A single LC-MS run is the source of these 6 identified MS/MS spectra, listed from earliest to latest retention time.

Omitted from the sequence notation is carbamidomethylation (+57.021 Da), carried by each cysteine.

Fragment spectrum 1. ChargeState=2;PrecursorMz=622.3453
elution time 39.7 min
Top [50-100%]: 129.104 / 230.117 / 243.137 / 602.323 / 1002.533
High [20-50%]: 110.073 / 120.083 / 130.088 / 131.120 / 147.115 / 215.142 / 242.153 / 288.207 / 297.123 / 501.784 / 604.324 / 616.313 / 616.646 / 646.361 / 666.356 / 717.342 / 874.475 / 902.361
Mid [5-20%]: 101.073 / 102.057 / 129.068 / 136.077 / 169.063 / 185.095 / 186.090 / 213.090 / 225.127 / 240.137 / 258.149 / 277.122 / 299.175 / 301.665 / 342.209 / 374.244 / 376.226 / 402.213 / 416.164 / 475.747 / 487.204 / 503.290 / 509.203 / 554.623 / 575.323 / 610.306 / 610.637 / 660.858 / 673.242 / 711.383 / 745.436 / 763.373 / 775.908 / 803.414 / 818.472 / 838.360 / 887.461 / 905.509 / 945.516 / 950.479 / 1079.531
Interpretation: LQGAEVAATDLR (almost certain)
Precursor mass error: +15.5 ppm; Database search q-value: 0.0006; Order taken from the database: L1-Q2, A8-D10, L11-R12
Fragment annotation: 101.073 (immonium Q); 102.057 (immonium E); 225.127 (b2-17); 242.153 (b2); 288.207 (y2); 299.175 (b3); 575.323 (y5); 646.361 (y6); 745.436 (y7); 874.475 (y8); 945.516 (y9); 1002.533 (y10)
Further peaks fit a co-eluting peptide: EGQETLKEFHYEGGIK, charge 3, m/z 622.32; its peaks: 147.115 (y1); 374.244 (y4); 503.290 (y5); 666.356 (y6); 803.414 (y7); 1079.531 (y9)

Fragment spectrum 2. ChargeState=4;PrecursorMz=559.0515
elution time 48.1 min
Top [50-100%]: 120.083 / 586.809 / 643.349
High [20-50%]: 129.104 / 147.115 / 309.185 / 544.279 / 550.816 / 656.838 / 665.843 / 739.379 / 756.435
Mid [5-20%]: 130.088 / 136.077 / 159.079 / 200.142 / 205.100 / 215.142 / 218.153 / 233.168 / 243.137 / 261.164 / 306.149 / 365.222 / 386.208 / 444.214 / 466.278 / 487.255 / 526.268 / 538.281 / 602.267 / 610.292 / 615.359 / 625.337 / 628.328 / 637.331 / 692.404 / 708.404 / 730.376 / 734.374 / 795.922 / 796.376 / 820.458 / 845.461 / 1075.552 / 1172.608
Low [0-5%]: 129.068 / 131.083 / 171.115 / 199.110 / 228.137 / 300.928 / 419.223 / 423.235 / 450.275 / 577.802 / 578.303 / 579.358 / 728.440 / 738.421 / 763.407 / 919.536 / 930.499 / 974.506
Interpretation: KAADTGVLFGTPTEHEITFAK (almost certain)
Precursor mass error: +15.3 ppm; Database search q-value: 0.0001; Species: Carnobacterium maltaromaticum; Order taken from the database: K1-A2, A3-D4, I17-T18
Fragment annotation: 120.083 (immonium F); 129.104 (y1-18); 130.088 (y1-17); 131.083 (internal-TG-28); 147.115 (y1); 159.079 (internal-TG); 171.115 (internal-TP-28); 199.110 (internal-TP); 200.142 (b2); 205.100 (internal-FG); 215.142 (internal-IT); 218.153 (y2); 233.168 (internal-LF-28); 243.137 (internal-EI); 261.164 (internal-LF); 306.149 (internal-FGT); 365.222 (y3); 386.208 (b4); 423.235 (y7^2); 487.255 (b5); 526.268 (b6-18); 538.281 (y9^2); 544.279 (b6); 577.802 (y10-18^2); 578.303 (y10-18^2 iso1); 579.358 (y5); 586.809 (y10^2); 625.337 (b7-18); 628.328 (y11-18^2); 637.331 (y11^2); 643.349 (b7); 656.838 (y12-18^2); 665.843 (y12^2); 708.404 (y6); 728.440 (a8); 730.376 (y13-18^2); 738.421 (b8-18); 739.379 (y13^2); 756.435 (b8); 795.922 (y14^2); 845.461 (y7); 974.506 (y8); 1075.552 (y9); 1172.608 (y10)

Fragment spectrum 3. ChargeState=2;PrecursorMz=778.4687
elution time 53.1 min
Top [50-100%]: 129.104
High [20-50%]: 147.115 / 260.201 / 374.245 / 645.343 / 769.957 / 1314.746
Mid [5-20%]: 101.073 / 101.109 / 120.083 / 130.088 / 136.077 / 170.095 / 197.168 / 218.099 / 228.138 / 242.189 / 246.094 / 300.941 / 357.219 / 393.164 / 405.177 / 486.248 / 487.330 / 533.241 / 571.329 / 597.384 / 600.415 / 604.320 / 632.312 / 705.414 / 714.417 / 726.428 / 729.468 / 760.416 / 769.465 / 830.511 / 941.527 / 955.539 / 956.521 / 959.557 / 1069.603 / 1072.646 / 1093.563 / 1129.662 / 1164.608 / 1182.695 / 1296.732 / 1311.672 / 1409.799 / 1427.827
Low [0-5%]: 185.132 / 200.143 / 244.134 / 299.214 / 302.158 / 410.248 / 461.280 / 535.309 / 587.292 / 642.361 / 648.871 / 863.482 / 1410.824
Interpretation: KIGQGLETELLNLK (almost certain)
Precursor mass error: +15.9 ppm; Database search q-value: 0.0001; Order taken from the database: none
Fragment annotation: 101.073 (immonium Q); 101.109 (a1); 129.104 (y1-18); 130.088 (y1-17); 147.115 (y1); 200.143 (internal-LN-28); 228.138 (internal-LN); 242.189 (b2); 260.201 (y2); 299.214 (b3); 357.219 (y3-17); 374.245 (y3); 410.248 (b4-17); 487.330 (y4); 535.309 (b10^2); 597.384 (b6); 600.415 (y5); 648.871 (b12^2); 705.414 (b13^2); 714.417 (y13^2); 726.428 (b7); 729.468 (y6); 769.465 (parent-18^2); 769.957 (parent-17^2); 830.511 (y7); 956.521 (b9); 959.557 (y8); 1069.603 (b10); 1072.646 (y9); 1129.662 (y10); 1182.695 (b11); 1296.732 (b12); 1314.746 (y12); 1427.827 (y13)

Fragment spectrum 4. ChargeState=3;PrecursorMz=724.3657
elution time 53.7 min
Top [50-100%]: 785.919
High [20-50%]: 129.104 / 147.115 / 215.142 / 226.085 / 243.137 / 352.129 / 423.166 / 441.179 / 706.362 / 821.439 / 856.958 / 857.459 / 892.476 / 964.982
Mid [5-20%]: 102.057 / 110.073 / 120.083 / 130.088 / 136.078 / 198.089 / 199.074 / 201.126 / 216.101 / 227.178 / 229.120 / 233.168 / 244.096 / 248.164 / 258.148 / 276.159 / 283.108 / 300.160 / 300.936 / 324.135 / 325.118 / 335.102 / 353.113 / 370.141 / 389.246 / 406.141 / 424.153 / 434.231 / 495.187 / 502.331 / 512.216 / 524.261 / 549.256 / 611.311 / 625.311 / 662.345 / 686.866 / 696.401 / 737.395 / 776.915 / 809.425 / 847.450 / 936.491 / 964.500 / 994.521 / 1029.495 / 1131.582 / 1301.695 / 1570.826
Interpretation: ENGSAAAPTAGLHFTEDLLEK (almost certain)
Precursor mass error: +9.7 ppm; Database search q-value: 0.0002; Species: Carnobacterium maltaromaticum; Order taken from the database: E1-N2, G3-S4, G11-L12, T15-D17
Fragment annotation: 102.057 (a1); 110.073 (immonium H); 120.083 (immonium F); 129.104 (y1-18); 130.088 (y1-17); 147.115 (y1); 201.126 (internal-DL-28); 215.142 (internal-LE-28); 216.101 (a2); 226.085 (b2-18); 227.178 (internal-LL); 229.120 (internal-DL); 243.137 (internal-LE); 244.096 (b2); 258.148 (y2-18); 276.159 (y2); 283.108 (b3-18); 370.141 (b4-18); 389.246 (y3); 441.179 (b5-18); 502.331 (y4); 512.216 (b6-18); 686.866 (y12^2); 737.395 (y13^2); 776.915 (y14-18^2); 785.919 (y14^2); 821.439 (y15^2); 847.450 (y7); 856.958 (y16^2); 857.459 (y16^2 iso1); 892.476 (y17^2); 964.500 (y19^2); 994.521 (y8); 1131.582 (y9); 1301.695 (y11); 1570.826 (y14)

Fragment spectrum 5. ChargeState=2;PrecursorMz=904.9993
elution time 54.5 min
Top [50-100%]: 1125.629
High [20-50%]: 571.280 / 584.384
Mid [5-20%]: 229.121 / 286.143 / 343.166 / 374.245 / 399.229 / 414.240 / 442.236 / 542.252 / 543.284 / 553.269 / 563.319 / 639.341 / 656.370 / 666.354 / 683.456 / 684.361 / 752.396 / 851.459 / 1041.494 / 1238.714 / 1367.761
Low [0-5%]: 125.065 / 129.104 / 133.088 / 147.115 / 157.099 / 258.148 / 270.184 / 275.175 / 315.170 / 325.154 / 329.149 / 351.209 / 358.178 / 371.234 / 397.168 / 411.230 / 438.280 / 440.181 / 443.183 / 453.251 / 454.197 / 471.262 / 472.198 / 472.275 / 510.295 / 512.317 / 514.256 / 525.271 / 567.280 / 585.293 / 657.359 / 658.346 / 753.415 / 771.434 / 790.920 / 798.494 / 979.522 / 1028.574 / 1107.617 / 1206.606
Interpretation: GDLGVEIPTEDVPIVQK (almost certain)
Precursor mass error: +15.1 ppm; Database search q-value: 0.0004; Species: Carnobacterium maltaromaticum; Order taken from the database: G1-L3, T9-D11, P13-I14
Fragment annotation: 129.104 (y1-18); 147.115 (y1); 157.099 (internal-GV); 229.121 (internal-DL); 258.148 (a3); 270.184 (internal-LGV); 275.175 (y2); 286.143 (b3); 315.170 (a4); 325.154 (b4-18); 343.166 (b4); 374.245 (y3); 399.229 (internal-LGVE); 414.240 (a5); 438.280 (internal-PIVQ); 442.236 (b5); 443.183 (internal-PTED); 542.252 (internal-PTEDV); 543.284 (a6); 553.269 (b6-18); 563.319 (y10^2); 571.280 (b6); 584.384 (y5); 656.370 (a7); 666.354 (b7-18); 683.456 (y6); 684.361 (b7); 1028.574 (y9); 1107.617 (y10-18); 1125.629 (y10); 1238.714 (y11); 1367.761 (y12)

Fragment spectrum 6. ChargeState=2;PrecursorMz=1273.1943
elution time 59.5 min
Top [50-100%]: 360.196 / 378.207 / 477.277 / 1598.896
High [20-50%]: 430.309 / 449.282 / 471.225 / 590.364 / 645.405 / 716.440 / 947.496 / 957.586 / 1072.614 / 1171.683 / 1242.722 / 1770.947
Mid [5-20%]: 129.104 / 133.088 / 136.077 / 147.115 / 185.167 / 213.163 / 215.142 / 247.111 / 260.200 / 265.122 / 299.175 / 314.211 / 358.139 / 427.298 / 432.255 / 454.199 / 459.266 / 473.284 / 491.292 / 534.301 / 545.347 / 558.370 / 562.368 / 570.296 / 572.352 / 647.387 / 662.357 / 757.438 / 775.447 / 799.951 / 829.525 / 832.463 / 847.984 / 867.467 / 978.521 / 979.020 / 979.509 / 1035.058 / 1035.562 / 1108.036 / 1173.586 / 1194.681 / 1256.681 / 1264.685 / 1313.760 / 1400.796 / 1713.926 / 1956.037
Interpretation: YTLVIGQGDPTSAAVDQLASQGIIK (almost certain)
Precursor mass error: +12.0 ppm; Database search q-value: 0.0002; Species: Carnobacterium maltaromaticum; Order taken from the database: Y1-T2, P10-T11, G22-I23
Fragment annotation: 129.104 (y1-18); 136.077 (immonium Y); 147.115 (y1); 185.167 (internal-LV-28); 213.163 (internal-LV); 215.142 (internal-TL); 247.111 (b2-18); 260.200 (y2); 265.122 (b2); 299.175 (internal-IGQ); 314.211 (internal-TLV); 358.139 (internal-GQGD); 360.196 (b3-18); 378.207 (b3); 427.298 (internal-TLVI); 430.309 (y4); 449.282 (a4); 459.266 (b4-18); 477.277 (b4); 558.370 (y5); 562.368 (a5); 572.352 (b5-18); 590.364 (b5); 645.405 (y6); 647.387 (b6); 716.440 (y7); 757.438 (b7-18); 775.447 (b7); 799.951 (y16^2); 829.525 (y8); 832.463 (b8); 947.496 (b9); 957.586 (y9); 978.521 (y20^2); 979.020 (y20^2 iso1); 1035.058 (y21^2); 1035.562 (y21^2 iso1); 1072.614 (y10); 1171.683 (y11); 1242.722 (y12); 1264.685 (parent-17^2); 1313.760 (y13); 1400.796 (y14); 1598.896 (y16); 1713.926 (y17); 1770.947 (y18); 1956.037 (y20)

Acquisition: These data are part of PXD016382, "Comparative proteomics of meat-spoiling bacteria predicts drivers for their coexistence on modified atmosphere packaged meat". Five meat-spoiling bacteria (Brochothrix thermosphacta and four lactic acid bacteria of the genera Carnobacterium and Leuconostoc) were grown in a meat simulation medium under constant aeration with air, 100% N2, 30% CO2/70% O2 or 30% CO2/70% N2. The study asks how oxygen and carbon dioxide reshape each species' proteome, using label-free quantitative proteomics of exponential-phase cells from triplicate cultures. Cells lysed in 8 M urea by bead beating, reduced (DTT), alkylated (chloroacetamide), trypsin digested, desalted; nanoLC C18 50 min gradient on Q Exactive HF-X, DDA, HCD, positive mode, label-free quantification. Recorded for this sample: material: bacterial cells; medium: meat simulation medium; time: exponential growth phase. The peptides come from proteins digested with trypsin. Spectra were recorded on Q Exactive HF-X using HCD fragmentation.